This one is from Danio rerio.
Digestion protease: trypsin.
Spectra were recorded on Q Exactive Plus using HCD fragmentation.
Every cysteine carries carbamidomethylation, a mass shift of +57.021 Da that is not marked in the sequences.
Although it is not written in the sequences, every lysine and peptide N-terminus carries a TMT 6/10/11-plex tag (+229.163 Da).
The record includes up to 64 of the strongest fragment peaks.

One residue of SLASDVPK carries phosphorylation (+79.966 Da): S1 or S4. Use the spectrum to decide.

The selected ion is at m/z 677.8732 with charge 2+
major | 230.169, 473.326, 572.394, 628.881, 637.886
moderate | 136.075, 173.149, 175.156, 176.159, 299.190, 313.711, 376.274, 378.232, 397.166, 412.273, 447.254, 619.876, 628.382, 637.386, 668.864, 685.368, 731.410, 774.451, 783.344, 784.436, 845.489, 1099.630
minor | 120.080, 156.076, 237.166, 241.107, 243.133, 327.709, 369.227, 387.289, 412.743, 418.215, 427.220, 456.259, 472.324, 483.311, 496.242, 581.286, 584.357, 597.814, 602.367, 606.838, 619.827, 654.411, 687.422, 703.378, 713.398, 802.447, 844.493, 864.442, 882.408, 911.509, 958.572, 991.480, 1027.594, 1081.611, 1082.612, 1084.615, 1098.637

A fit to b1 at 397.166, y5 at 774.451 and y6 at 845.489 is obtained with S1 and not with S4. Modification site S1, peptide S(ph)LASDVPK.

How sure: very high
Peaks accounted for:
230.169: intact tag
376.274: y1
397.166: b1
412.273: b2-H3PO4
473.326: y2
483.311: b3-H3PO4
572.394: y3
581.286: b3
628.881: parent-H3PO4^2+
668.864: parent-H2O^2+
685.368: b5-H3PO4
687.422: y4
774.451: y5
783.344: b5
784.436: b6-H3PO4
845.489: y6
882.408: b6
958.572: y7